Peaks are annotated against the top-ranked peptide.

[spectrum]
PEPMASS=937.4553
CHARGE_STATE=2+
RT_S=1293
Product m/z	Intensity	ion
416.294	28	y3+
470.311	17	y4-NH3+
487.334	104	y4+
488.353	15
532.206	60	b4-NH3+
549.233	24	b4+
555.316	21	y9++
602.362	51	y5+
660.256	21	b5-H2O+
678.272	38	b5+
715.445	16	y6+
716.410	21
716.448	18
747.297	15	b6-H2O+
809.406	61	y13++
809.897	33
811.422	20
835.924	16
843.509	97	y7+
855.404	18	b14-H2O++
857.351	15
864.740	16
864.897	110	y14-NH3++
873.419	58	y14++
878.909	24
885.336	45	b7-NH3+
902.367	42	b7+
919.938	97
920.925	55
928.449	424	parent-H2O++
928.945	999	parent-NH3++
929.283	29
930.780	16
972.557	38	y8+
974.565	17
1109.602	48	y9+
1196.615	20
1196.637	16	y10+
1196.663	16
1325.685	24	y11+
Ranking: {"QQYEESHEQIDALRK": "99%"}
Chemical formula: C79H124N24O29
Precursor error: -0.3 ppm
Cleavages seen: 11 of 14
Observed mass: 1872.896 Da
Order not fixed by the main ion series: Y3-E4, L13-K15

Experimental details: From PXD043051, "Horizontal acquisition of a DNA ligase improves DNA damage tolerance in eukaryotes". The sample comes from Adineta vaga. Sample conditions: material: whole animal soluble protein extract. Cleavage enzyme: trypsin. Instrument for these spectra: timsTOF Pro.